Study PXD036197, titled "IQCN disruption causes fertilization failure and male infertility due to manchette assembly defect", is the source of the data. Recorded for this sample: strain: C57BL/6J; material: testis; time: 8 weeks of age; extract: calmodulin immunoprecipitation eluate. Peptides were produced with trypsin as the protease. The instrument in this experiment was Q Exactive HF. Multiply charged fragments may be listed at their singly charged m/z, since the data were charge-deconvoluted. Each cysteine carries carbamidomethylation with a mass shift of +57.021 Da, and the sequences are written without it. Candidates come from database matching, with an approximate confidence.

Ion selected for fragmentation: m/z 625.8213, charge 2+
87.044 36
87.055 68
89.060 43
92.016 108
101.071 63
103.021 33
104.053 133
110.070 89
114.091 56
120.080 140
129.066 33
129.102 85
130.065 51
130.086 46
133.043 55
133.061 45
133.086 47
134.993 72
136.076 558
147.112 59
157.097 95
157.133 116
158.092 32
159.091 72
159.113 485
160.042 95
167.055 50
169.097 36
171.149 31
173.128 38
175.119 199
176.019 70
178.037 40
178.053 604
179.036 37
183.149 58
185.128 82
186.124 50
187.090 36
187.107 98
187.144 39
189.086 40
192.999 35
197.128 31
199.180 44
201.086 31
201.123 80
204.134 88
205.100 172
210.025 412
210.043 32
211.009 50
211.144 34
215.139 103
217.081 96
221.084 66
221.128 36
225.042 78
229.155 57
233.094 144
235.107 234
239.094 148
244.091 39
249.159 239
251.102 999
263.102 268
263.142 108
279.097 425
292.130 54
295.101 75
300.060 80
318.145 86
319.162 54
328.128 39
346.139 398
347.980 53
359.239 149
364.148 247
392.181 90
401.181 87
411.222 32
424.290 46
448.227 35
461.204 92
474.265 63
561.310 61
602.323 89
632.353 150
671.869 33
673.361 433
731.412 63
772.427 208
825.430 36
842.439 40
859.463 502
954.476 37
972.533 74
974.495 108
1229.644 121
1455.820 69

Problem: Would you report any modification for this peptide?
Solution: No, nothing to report.

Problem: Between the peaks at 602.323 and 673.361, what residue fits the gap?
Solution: The distance between the peaks is 71.038, which fits the residue mass of alanine (A), 71.037.

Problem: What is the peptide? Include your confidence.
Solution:
#1 DYLSVAQDALR (confident)

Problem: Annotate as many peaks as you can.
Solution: 101.07 Imm-Q; 136.08 Imm-Y; 158.09 y1-NH3; 175.12 y1; 251.10 a2; 279.10 b2; 359.24 y3; 392.18 b3; 461.20 b4-H2O; 474.27 y4; 602.32 y5; 673.36 y6; 772.43 y7; 842.44 y8-NH3; 859.46 y8

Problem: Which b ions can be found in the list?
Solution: b2 and b3.

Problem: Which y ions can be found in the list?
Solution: y1, y3, y4, y5, y6, y7 and y8.

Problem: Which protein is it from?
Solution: Protein WWC2 (Wwc2, Q6NXJ0), residues 102 to 112.

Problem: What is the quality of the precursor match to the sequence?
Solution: Calculated m/z: 625.8224; error: -1.8 ppm.